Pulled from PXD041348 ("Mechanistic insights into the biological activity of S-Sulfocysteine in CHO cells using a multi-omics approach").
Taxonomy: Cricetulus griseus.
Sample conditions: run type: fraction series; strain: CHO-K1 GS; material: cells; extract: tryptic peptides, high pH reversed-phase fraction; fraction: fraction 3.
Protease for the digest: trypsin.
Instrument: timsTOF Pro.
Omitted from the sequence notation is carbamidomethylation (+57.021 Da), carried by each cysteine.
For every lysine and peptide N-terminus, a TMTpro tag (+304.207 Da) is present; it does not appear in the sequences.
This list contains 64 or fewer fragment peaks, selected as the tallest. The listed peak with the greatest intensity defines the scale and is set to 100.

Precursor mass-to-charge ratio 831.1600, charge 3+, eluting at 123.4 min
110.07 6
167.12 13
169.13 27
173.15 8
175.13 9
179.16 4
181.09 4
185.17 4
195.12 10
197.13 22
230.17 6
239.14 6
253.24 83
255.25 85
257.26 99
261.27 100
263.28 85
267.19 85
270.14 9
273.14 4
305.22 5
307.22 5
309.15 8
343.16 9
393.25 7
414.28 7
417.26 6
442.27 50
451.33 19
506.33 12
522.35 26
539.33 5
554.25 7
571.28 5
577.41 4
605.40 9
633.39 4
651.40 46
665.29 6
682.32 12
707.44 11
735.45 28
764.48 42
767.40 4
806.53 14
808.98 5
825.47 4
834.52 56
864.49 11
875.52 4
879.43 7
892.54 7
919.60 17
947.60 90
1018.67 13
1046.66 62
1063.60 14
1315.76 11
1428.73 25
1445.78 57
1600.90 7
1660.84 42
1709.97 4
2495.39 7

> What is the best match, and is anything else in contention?
HPPVVLVPGDLGNQLEAK
Estimated probability: 0.99

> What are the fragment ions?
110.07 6 imm. H
167.12 13 unassigned
169.13 27 unassigned
173.15 8 unassigned
175.13 9 unassigned
179.16 4 unassigned
181.09 4 unassigned
185.17 4 unassigned
195.12 10 unassigned
197.13 22 unassigned
230.17 6 unassigned
239.14 6 unassigned
253.24 83 unassigned
255.25 85 unassigned
257.26 99 unassigned
261.27 100 unassigned
263.28 85 unassigned
267.19 85 unassigned
270.14 9 unassigned
273.14 4 unassigned
305.22 5 unassigned
307.22 5 unassigned
309.15 8 unassigned
343.16 9 int(GDLG)
393.25 7 int(PPVV)
414.28 7 a1
417.26 6 unassigned
442.27 50 b1
451.33 19 unassigned
506.33 12 int(PPVVL)
522.35 26 y2
539.33 5 b2
554.25 7 int(PGDLGN)
571.28 5 unassigned
577.41 4 unassigned
605.40 9 int(PPVVLV)
633.39 4 y3-18
651.40 46 y3
665.29 6 unassigned
682.32 12 unassigned
707.44 11 unassigned
735.45 28 b4
764.48 42 y4
767.40 4 unassigned
806.53 14 unassigned
808.98 5 unassigned
825.47 4 precursor-17^3+
834.52 56 b5
864.49 11 b14^2+
875.52 4 y5-17
879.43 7 unassigned
892.54 7 y5
919.60 17 a6
947.60 90 b6
1018.67 13 a7
1046.66 62 b7
1063.60 14 y7
1315.76 11 b10
1428.73 25 unassigned
1445.78 57 y11
1600.90 7 unassigned
1660.84 42 unassigned
1709.97 4 b14-18
2495.39 7 unassigned

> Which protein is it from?
Lysosomal phospholipase A and acyltransferase (Pla2g15, G3HKV9), residues 37 to 54.

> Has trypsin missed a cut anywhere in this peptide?
It has none.